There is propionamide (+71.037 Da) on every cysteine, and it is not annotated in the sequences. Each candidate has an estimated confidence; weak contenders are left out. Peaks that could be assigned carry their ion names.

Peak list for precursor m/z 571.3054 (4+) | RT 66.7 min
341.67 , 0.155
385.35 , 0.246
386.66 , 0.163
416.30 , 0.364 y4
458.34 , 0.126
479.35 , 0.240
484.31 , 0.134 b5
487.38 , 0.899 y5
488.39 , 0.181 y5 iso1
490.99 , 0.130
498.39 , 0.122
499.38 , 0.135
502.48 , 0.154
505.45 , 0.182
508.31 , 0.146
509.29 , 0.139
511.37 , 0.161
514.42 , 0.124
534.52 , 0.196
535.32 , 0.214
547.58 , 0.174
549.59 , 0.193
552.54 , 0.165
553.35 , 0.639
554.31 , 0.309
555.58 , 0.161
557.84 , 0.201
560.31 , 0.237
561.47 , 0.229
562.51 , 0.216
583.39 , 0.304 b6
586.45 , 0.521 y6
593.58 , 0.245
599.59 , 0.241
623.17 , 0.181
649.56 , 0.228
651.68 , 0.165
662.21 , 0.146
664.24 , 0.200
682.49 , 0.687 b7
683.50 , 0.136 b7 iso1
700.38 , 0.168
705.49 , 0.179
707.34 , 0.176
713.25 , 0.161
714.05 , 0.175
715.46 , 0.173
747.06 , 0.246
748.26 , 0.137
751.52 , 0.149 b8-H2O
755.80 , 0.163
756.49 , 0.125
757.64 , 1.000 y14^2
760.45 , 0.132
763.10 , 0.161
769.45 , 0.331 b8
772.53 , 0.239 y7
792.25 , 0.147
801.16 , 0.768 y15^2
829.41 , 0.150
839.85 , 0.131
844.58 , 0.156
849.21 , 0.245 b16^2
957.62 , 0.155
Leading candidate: APTITVVSPNNGTEEWVAGLVK
Posterior probability: 90%
Competing matches: none
Elemental formula: C102H164N26O33
Precursor error: -1.3 ppm
Intensity explained: 39%
Neutral mass: 2281.192 Da

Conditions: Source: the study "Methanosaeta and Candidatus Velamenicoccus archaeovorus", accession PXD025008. The peptides result from digestion with trypsin. Instrument: LTQ Orbitrap Velos, CID. Fragment masses are of low resolution, good to about 0.5 m/z.